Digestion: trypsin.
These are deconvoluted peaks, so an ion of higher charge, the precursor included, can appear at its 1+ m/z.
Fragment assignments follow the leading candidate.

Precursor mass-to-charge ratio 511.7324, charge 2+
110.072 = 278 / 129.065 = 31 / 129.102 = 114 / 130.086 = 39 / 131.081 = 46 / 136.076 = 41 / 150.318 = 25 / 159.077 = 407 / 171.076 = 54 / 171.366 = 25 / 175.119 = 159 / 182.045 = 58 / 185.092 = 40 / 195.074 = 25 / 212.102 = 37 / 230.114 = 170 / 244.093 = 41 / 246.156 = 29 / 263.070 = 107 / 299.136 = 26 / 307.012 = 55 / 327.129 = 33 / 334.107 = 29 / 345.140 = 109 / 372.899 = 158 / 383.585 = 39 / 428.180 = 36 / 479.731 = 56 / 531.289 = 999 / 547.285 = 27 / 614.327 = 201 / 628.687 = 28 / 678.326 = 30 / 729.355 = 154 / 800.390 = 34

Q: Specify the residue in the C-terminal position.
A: R, arginine.

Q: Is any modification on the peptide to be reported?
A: Yes, the peptide carries oxidation on M5.

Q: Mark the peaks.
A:
175.119  y1 +R
246.156  y2 +A
531.289  y5 +PST
678.326  y6 +M[Oxidation]
159.077  b2 +TG
230.114  b3 +A
345.140  b4 +D
614.327  y6-CH4SO
729.355  y7-CH4SO
800.390  y8-CH4SO
212.102  b3-H2O
327.129  b4-H2O
428.180  b5-CH4SO
131.081  a2
479.731  precursor-CH4SO++
129.065  int. GA
185.092  int. PS
244.093  int. GAD
263.070  int. DM[Oxidation]
334.107  int. ADM[Oxidation]

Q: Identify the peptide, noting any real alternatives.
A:
1. TGADM[Oxidation]PSTAR 0.99